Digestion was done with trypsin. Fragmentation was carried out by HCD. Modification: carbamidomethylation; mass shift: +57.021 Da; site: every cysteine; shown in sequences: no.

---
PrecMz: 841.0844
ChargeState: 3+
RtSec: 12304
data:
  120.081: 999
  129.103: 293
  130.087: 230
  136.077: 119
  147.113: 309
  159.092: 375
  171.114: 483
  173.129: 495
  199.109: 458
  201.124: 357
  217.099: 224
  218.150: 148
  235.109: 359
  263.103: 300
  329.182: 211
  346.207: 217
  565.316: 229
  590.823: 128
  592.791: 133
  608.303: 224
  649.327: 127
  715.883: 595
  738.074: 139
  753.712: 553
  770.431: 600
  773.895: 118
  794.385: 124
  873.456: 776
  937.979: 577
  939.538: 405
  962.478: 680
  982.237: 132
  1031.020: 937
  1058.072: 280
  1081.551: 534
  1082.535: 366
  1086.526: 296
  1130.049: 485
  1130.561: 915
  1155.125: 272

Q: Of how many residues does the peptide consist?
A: Length: 21 residues.

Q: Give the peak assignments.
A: 120.081 immonium F | 129.103 y1-18 | 130.087 y1-17 | 147.113 y1 | 159.092 immonium W | 171.114 int PT-28 | 199.109 int PT | 201.124 y2-17 | 218.150 y2 | 235.109 a2 | 263.103 b2 | 329.182 y3-17 | 346.207 y3 | 608.303 y5 | 715.883 y12^2+ | 753.712 y19^3+ | 794.385 y6 | 873.456 y15^2+ | 937.979 y16^2+ | 962.478 y8 | 1031.020 y17^2+ | 1081.551 y18^2+ | 1130.049 y19^2+ | 1130.561 y19^2+ M+1

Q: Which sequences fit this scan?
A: FDPTWESLDARQLPAWFDQAK
Assignment confidence: very high, 99%